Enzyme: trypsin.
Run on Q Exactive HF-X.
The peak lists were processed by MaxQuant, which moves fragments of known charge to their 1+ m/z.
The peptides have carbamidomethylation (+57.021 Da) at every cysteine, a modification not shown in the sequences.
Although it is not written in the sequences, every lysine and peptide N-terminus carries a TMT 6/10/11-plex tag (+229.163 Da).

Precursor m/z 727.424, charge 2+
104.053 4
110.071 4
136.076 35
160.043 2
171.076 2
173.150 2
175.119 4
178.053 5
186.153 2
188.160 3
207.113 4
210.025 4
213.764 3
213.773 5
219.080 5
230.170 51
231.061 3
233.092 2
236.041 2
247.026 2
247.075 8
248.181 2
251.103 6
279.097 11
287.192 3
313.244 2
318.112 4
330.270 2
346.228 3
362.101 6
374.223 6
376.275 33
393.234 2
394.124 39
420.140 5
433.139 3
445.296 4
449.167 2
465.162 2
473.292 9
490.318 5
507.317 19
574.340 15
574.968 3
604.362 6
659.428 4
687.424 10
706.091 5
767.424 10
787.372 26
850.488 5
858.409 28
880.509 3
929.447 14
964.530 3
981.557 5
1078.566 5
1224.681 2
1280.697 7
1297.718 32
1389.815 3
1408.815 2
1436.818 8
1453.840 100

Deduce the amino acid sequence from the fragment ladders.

Since the precursor at m/z 727.424 has charge 2+, its neutral mass is 1452.833 Da.

Here is the y series, read from the C-terminus and starting from water plus a proton (19.018):
y1 376.275: +357.257 = K(+229.16)
y2 490.318: +114.043 = N
y3 604.362: +114.044 = N
y4 767.424: +163.062 = Y
y5 880.509: +113.085 = L/I
y6 981.557: +101.048 = T
The whole peptide (MH+) lies 472.28 above the last y ion, matching a gap that could be R + S, after taking off the terminal +229.16

b ladder (N-terminus first), start = proton (1.007):
b1 287.192: +286.185 = G with the terminal +229.16
b2 374.223: +87.031 = S
b3 473.292: +99.069 = V
b4 574.340: +101.048 = T
b5 687.424: +113.084 = L/I
b6 850.488: +163.064 = Y
b7 964.530: +114.042 = N
b8 1078.566: +114.036 = N
Beyond the last b ion, up to the whole peptide (MH+, less water): 357.26 = K(+229.16)

The peptide comes out as GSVTIYNNK, calculated mass 1452.834 Da. Caveat: nothing in these steps tells L from I.

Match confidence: high
Peaks accounted for: imm. Y at 136.076, whole tag at 230.170, b1 at 287.192, a2 at 346.228, b2 at 374.223, y1 at 376.275, a3 at 445.296, b3 at 473.292, y2 at 490.318, b4 at 574.340, y3 at 604.362, a5 at 659.428, b5 at 687.424, y4 at 767.424, b6 at 850.488, y5 at 880.509, b7 at 964.530, y6 at 981.557, b8 at 1078.566, p at 1453.840